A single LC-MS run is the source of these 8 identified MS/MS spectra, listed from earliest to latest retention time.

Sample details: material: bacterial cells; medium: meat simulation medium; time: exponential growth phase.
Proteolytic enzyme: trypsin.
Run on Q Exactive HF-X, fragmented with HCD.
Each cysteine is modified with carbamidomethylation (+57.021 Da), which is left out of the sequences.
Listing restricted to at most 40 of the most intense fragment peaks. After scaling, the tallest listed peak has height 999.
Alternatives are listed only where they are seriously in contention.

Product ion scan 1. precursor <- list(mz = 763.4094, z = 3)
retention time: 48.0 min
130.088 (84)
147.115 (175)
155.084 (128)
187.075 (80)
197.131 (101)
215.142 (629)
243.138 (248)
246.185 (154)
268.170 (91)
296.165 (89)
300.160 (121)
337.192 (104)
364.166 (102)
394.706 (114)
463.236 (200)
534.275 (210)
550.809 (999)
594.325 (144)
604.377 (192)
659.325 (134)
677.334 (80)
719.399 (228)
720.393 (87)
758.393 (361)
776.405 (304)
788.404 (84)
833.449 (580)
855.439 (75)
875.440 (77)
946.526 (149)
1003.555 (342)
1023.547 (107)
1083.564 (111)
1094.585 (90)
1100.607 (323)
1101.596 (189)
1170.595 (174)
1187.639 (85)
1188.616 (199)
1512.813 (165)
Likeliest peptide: EIAPEHVPLDSPGLNDTSGIVK (0.99)
PTMs: none
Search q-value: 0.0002
Precursor neutral mass: 2287.206 Da
Residues whose order the peaks leave open: A3-H6, P8-D10, T17-I20
Assigned peaks:
130.088 (84) (y1-NH3)
147.115 (175) (y1)
155.084 (128) (internal PG)
187.075 (80) (unassigned)
197.131 (101) (internal VP)
215.142 (629) (a2)
243.138 (248) (b2)
246.185 (154) (y2)
268.170 (91) (internal PGL)
296.165 (89) (b3-H2O)
300.160 (121) (unassigned)
337.192 (104) (unassigned)
364.166 (102) (internal PEH)
394.706 (114) (unassigned)
463.236 (200) (internal PEHV)
534.275 (210) (unassigned)
550.809 (999) (y11²⁺)
594.325 (144) (y12²⁺)
604.377 (192) (y6)
659.325 (134) (b6-H2O)
677.334 (80) (b6)
719.399 (228) (y7)
720.393 (87) (y21³⁺)
758.393 (361) (b7-H2O)
776.405 (304) (b7)
788.404 (84) (unassigned)
833.449 (580) (y8)
855.439 (75) (unassigned)
875.440 (77) (unassigned)
946.526 (149) (y9)
1003.555 (342) (y10)
1023.547 (107) (y20²⁺)
1083.564 (111) (b10-H2O)
1094.585 (90) (unassigned)
1100.607 (323) (y11)
1101.596 (189) (unassigned)
1170.595 (174) (b11-H2O)
1187.639 (85) (y12)
1188.616 (199) (b11)
1512.813 (165) (y15)

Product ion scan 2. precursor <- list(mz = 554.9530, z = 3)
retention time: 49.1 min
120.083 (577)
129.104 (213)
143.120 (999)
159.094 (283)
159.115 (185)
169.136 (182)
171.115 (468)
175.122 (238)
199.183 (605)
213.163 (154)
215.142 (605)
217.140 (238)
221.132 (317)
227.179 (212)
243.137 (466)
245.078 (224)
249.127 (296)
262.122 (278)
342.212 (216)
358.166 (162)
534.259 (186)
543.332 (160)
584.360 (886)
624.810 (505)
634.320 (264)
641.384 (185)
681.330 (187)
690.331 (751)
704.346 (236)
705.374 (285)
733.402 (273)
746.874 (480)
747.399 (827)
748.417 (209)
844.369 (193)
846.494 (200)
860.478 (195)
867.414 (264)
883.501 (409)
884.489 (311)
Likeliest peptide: AVIMGCFHYPAQLR (0.90)
PTMs: only the fixed ones
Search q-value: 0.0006
Precursor neutral mass: 1661.837 Da
Residues whose order the peaks leave open: A1-V2, G5-F7, H8-Y9, P10-L13
Assigned peaks:
120.083 (577) (Imm-F)
129.104 (213) (unassigned)
143.120 (999) (a2)
159.094 (283) (unassigned)
159.115 (185) (unassigned)
169.136 (182) (unassigned)
171.115 (468) (b2)
175.122 (238) (y1)
199.183 (605) (unassigned)
213.163 (154) (unassigned)
215.142 (605) (unassigned)
217.140 (238) (unassigned)
221.132 (317) (unassigned)
227.179 (212) (unassigned)
243.137 (466) (unassigned)
245.078 (224) (unassigned)
249.127 (296) (unassigned)
262.122 (278) (unassigned)
342.212 (216) (unassigned)
358.166 (162) (unassigned)
534.259 (186) (unassigned)
543.332 (160) (unassigned)
584.360 (886) (y5)
624.810 (505) (y10²⁺)
634.320 (264) (unassigned)
641.384 (185) (unassigned)
681.330 (187) (unassigned)
690.331 (751) (y11²⁺)
704.346 (236) (unassigned)
705.374 (285) (unassigned)
733.402 (273) (unassigned)
746.874 (480) (y12²⁺)
747.399 (827) (unassigned)
748.417 (209) (unassigned)
844.369 (193) (unassigned)
846.494 (200) (unassigned)
860.478 (195) (unassigned)
867.414 (264) (unassigned)
883.501 (409) (unassigned)
884.489 (311) (y7)

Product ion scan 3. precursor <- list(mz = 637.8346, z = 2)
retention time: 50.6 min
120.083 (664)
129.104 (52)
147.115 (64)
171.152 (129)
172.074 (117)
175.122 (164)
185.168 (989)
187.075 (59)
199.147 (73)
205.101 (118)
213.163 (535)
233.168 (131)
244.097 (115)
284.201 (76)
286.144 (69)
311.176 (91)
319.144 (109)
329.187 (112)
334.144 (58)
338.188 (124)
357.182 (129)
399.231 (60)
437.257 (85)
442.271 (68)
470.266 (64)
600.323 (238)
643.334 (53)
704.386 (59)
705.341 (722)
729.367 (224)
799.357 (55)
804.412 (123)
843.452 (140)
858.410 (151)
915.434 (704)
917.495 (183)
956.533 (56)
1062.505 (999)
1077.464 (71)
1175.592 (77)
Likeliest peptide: VLFGEEYVYR (0.99)
PTMs: none
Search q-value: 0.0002
Precursor neutral mass: 1273.655 Da
Residues whose order the peaks leave open: none
Assigned peaks:
120.083 (664) (Imm-F)
129.104 (52) (unassigned)
147.115 (64) (unassigned)
171.152 (129) (unassigned)
172.074 (117) (unassigned)
175.122 (164) (y1)
185.168 (989) (a2)
187.075 (59) (unassigned)
199.147 (73) (unassigned)
205.101 (118) (internal FG)
213.163 (535) (b2)
233.168 (131) (unassigned)
244.097 (115) (unassigned)
284.201 (76) (unassigned)
286.144 (69) (unassigned)
311.176 (91) (unassigned)
319.144 (109) (unassigned)
329.187 (112) (unassigned)
334.144 (58) (internal FGE)
338.188 (124) (y2)
357.182 (129) (unassigned)
399.231 (60) (unassigned)
437.257 (85) (y3)
442.271 (68) (unassigned)
470.266 (64) (unassigned)
600.323 (238) (y4)
643.334 (53) (unassigned)
704.386 (59) (unassigned)
705.341 (722) (unassigned)
729.367 (224) (y5)
799.357 (55) (unassigned)
804.412 (123) (unassigned)
843.452 (140) (unassigned)
858.410 (151) (y6)
915.434 (704) (y7)
917.495 (183) (unassigned)
956.533 (56) (unassigned)
1062.505 (999) (y8)
1077.464 (71) (unassigned)
1175.592 (77) (y9)
Likely co-fragmented peptide: ADGILVPGGFGDR [z=2] - 187.075 = b2; 244.097 = b3; 357.182 = b4; 470.266 = b5; 705.341 = y7; 804.412 = y8; 917.495 = y9

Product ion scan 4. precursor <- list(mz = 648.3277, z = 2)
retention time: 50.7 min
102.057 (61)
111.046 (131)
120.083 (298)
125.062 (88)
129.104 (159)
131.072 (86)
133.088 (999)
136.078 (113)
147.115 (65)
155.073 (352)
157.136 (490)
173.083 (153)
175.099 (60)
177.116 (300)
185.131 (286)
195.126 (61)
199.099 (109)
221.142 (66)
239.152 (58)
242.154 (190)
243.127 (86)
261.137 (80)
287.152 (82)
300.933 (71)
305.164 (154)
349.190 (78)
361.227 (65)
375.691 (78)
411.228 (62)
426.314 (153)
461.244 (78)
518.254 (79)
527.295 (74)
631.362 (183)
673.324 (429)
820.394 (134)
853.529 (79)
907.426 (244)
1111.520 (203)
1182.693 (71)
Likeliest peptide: ALGFSFPDNAEK (0.99)
PTMs: none
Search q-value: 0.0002
Precursor neutral mass: 1294.641 Da
Residues whose order the peaks leave open: A1-L2, P7-D8, N9-E11
Assigned peaks:
102.057 (61) (Imm-E)
111.046 (131) (unassigned)
120.083 (298) (Imm-F)
125.062 (88) (unassigned)
129.104 (159) (y1-H2O)
131.072 (86) (unassigned)
133.088 (999) (unassigned)
136.078 (113) (unassigned)
147.115 (65) (y1)
155.073 (352) (unassigned)
157.136 (490) (a2)
173.083 (153) (unassigned)
175.099 (60) (unassigned)
177.116 (300) (unassigned)
185.131 (286) (b2)
195.126 (61) (unassigned)
199.099 (109) (unassigned)
221.142 (66) (unassigned)
239.152 (58) (unassigned)
242.154 (190) (b3)
243.127 (86) (unassigned)
261.137 (80) (unassigned)
287.152 (82) (unassigned)
300.933 (71) (unassigned)
305.164 (154) (unassigned)
349.190 (78) (unassigned)
361.227 (65) (unassigned)
375.691 (78) (unassigned)
411.228 (62) (unassigned)
426.314 (153) (unassigned)
461.244 (78) (y4)
518.254 (79) (unassigned)
527.295 (74) (unassigned)
631.362 (183) (unassigned)
673.324 (429) (y6)
820.394 (134) (y7)
853.529 (79) (unassigned)
907.426 (244) (y8)
1111.520 (203) (y10)
1182.693 (71) (unassigned)

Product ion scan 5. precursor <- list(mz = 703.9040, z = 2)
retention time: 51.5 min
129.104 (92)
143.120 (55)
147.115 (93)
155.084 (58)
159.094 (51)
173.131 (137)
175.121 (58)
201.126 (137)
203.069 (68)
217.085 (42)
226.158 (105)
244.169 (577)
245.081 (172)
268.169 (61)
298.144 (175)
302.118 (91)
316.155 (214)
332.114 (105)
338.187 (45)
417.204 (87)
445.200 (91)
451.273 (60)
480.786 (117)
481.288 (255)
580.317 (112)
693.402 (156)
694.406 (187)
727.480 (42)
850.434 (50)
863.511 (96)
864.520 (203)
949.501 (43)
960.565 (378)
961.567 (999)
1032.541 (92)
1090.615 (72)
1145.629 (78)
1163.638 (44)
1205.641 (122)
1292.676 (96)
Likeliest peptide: WDLQHGIVTIPK (0.99)
PTMs: none
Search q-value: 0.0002
Precursor neutral mass: 1405.793 Da
Residues whose order the peaks leave open: W1-D2, L3-H5, G6-I7, T9-I10
Assigned peaks:
129.104 (92) (y1-H2O)
143.120 (55) (unassigned)
147.115 (93) (y1)
155.084 (58) (unassigned)
159.094 (51) (Imm-W)
173.131 (137) (unassigned)
175.121 (58) (unassigned)
201.126 (137) (unassigned)
203.069 (68) (unassigned)
217.085 (42) (unassigned)
226.158 (105) (y2-H2O)
244.169 (577) (y2)
245.081 (172) (unassigned)
268.169 (61) (unassigned)
298.144 (175) (unassigned)
302.118 (91) (b2)
316.155 (214) (unassigned)
332.114 (105) (unassigned)
338.187 (45) (unassigned)
417.204 (87) (b7-NH3²⁺)
445.200 (91) (unassigned)
451.273 (60) (unassigned)
480.786 (117) (unassigned)
481.288 (255) (unassigned)
580.317 (112) (unassigned)
693.402 (156) (unassigned)
694.406 (187) (unassigned)
727.480 (42) (y7)
850.434 (50) (b7)
863.511 (96) (unassigned)
864.520 (203) (unassigned)
949.501 (43) (b8)
960.565 (378) (unassigned)
961.567 (999) (unassigned)
1032.541 (92) (b9-H2O)
1090.615 (72) (unassigned)
1145.629 (78) (b10-H2O)
1163.638 (44) (b10)
1205.641 (122) (unassigned)
1292.676 (96) (unassigned)
Likely co-fragmented peptide: LSDEPGIIEIYR [z=2] - 175.121 = y1; 201.126 = b2; 316.155 = b3; 338.187 = y2; 445.200 = b4; 451.273 = y3; 580.317 = y4; 693.402 = y5; 863.511 = y7; 960.565 = y8

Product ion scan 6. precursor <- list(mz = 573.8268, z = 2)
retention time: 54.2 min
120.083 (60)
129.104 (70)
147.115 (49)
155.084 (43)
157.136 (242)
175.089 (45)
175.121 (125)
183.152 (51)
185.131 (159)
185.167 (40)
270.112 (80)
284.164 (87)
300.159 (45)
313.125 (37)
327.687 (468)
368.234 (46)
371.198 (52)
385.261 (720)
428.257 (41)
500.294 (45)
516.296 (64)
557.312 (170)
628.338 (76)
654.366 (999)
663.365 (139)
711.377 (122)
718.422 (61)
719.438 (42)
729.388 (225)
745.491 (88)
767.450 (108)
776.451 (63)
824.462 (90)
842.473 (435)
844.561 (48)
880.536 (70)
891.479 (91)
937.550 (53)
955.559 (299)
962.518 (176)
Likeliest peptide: ALADLFQVNR (0.99)
PTMs: none
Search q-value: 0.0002
Precursor neutral mass: 1145.639 Da
Residues whose order the peaks leave open: A1-L2, Q7-N9
Assigned peaks:
120.083 (60) (Imm-F)
129.104 (70) (unassigned)
147.115 (49) (unassigned)
155.084 (43) (unassigned)
157.136 (242) (a2)
175.089 (45) (unassigned)
175.121 (125) (y1)
183.152 (51) (unassigned)
185.131 (159) (b2)
185.167 (40) (unassigned)
270.112 (80) (unassigned)
284.164 (87) (unassigned)
300.159 (45) (unassigned)
313.125 (37) (unassigned)
327.687 (468) (unassigned)
368.234 (46) (unassigned)
371.198 (52) (b4)
385.261 (720) (unassigned)
428.257 (41) (unassigned)
500.294 (45) (unassigned)
516.296 (64) (y4)
557.312 (170) (unassigned)
628.338 (76) (unassigned)
654.366 (999) (unassigned)
663.365 (139) (y5)
711.377 (122) (unassigned)
718.422 (61) (unassigned)
719.438 (42) (unassigned)
729.388 (225) (unassigned)
745.491 (88) (unassigned)
767.450 (108) (unassigned)
776.451 (63) (y6)
824.462 (90) (unassigned)
842.473 (435) (unassigned)
844.561 (48) (unassigned)
880.536 (70) (unassigned)
891.479 (91) (y7)
937.550 (53) (unassigned)
955.559 (299) (unassigned)
962.518 (176) (y8)
Likely co-fragmented peptide: KGEIAETILLPGDPLR [z=3] - 385.261 = y3; 428.257 = b4; 557.312 = y5; 628.338 = b6; 654.366 = y6; 729.388 = b7; 767.450 = y7; 842.473 = b8; 880.536 = y8; 955.559 = b9

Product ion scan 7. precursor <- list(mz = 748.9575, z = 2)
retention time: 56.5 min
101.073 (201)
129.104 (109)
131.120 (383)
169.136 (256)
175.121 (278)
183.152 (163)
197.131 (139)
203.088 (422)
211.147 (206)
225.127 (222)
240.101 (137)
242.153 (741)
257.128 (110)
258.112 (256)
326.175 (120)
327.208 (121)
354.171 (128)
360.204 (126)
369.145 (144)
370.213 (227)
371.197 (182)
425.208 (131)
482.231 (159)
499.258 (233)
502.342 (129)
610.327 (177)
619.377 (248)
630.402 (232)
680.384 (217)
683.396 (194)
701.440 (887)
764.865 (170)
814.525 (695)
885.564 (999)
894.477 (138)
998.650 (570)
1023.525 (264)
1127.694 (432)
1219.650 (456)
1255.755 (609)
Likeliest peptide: LQQELAIAQTLIR (0.99)
PTMs: none
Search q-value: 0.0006
Precursor neutral mass: 1495.900 Da
Residues whose order the peaks leave open: L1-Q2, T10-I12
Assigned peaks:
101.073 (201) (Imm-Q)
129.104 (109) (unassigned)
131.120 (383) (unassigned)
169.136 (256) (unassigned)
175.121 (278) (y1)
183.152 (163) (unassigned)
197.131 (139) (unassigned)
203.088 (422) (unassigned)
211.147 (206) (unassigned)
225.127 (222) (b2-NH3)
240.101 (137) (internal QE-H2O)
242.153 (741) (b2)
257.128 (110) (internal QQ)
258.112 (256) (internal QE)
326.175 (120) (unassigned)
327.208 (121) (unassigned)
354.171 (128) (unassigned)
360.204 (126) (unassigned)
369.145 (144) (unassigned)
370.213 (227) (b3)
371.197 (182) (internal QEL)
425.208 (131) (unassigned)
482.231 (159) (b4-NH3)
499.258 (233) (b4)
502.342 (129) (y4)
610.327 (177) (unassigned)
619.377 (248) (y11-H2O²⁺)
630.402 (232) (y5)
680.384 (217) (unassigned)
683.396 (194) (unassigned)
701.440 (887) (y6)
764.865 (170) (unassigned)
814.525 (695) (y7)
885.564 (999) (y8)
894.477 (138) (unassigned)
998.650 (570) (y9)
1023.525 (264) (unassigned)
1127.694 (432) (y10)
1219.650 (456) (unassigned)
1255.755 (609) (y11)

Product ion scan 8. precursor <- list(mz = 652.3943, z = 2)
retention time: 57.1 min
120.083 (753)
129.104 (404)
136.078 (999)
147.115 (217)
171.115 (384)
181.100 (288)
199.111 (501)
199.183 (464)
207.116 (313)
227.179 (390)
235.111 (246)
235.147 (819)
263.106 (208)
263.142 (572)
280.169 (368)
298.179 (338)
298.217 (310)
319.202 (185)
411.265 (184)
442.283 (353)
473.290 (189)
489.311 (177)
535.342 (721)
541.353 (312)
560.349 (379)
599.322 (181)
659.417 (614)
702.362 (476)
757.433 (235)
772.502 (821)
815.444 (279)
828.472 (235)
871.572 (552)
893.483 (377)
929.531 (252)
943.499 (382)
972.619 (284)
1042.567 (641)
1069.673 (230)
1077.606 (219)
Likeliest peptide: FSPTVIVAAVTAK (0.99)
PTMs: none
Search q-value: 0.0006
Precursor neutral mass: 1302.774 Da
Residues whose order the peaks leave open: F1-S2, A9-V10, T11-A12
Assigned peaks:
120.083 (753) (Imm-F)
129.104 (404) (y1-H2O)
136.078 (999) (unassigned)
147.115 (217) (y1)
171.115 (384) (unassigned)
181.100 (288) (unassigned)
199.111 (501) (unassigned)
199.183 (464) (unassigned)
207.116 (313) (a2)
227.179 (390) (unassigned)
235.111 (246) (b2)
235.147 (819) (unassigned)
263.106 (208) (unassigned)
263.142 (572) (unassigned)
280.169 (368) (internal PTV-H2O)
298.179 (338) (internal PTV)
298.217 (310) (unassigned)
319.202 (185) (y3)
411.265 (184) (internal PTVI)
442.283 (353) (unassigned)
473.290 (189) (unassigned)
489.311 (177) (y5)
535.342 (721) (y11²⁺)
541.353 (312) (unassigned)
560.349 (379) (y6)
599.322 (181) (unassigned)
659.417 (614) (y7)
702.362 (476) (unassigned)
757.433 (235) (unassigned)
772.502 (821) (y8)
815.444 (279) (unassigned)
828.472 (235) (unassigned)
871.572 (552) (y9)
893.483 (377) (unassigned)
929.531 (252) (unassigned)
943.499 (382) (unassigned)
972.619 (284) (y10)
1042.567 (641) (unassigned)
1069.673 (230) (y11)
1077.606 (219) (unassigned)